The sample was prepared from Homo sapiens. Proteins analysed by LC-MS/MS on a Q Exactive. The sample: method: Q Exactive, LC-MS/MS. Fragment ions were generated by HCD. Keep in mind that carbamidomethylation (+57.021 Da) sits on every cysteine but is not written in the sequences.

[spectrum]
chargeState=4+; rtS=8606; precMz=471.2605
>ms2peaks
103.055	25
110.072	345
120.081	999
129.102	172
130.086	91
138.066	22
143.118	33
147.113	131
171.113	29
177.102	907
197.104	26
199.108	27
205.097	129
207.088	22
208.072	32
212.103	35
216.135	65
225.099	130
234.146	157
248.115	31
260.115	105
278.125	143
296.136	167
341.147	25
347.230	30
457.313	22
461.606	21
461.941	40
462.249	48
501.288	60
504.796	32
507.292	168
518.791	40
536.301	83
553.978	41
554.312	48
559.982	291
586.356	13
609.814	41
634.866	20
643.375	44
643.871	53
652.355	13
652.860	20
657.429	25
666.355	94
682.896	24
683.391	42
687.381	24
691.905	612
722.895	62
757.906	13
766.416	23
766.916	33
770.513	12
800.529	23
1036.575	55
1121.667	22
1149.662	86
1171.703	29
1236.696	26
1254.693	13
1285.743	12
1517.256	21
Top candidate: GFASHPNEELLRALISK
Est. probability: 99%
Modified residues: none
Molecular formula: C84H136N24O25
Explained intensity: 81%
Bond coverage: 11 of 16
Source protein: Microsomal triglyceride transfer protein large subunit (MTTP, P55157)
Position in protein: 398-414
Taxon: Homo sapiens
Peak labels: imm. H (110.072), imm. F (120.081), y1-H2O (129.102), y1-NH3 (130.086), y1 (147.113), a2 (177.102), int SH-CO (197.104), b2 (205.097), int SH-H2O (207.088), int PN (212.103), y2-H2O (216.135), int SH (225.099), y2 (234.146), int ASH-H2O (278.125), int ASH (296.136), int PNE (341.147), y3 (347.230), y8(2+) (457.313), y12(3+) (461.606), y13(3+) (507.292), y14(3+) (536.301), y15(3+) (559.982), y10(2+) (586.356), y11-NH3(2+) (634.866), y11(2+) (643.375), y11(2+)+i (643.871), y12-H2O(2+) (682.896), y12-NH3(2+) (683.391), y12(2+) (691.905), y7 (800.529), y10 (1171.703), y11 (1285.743)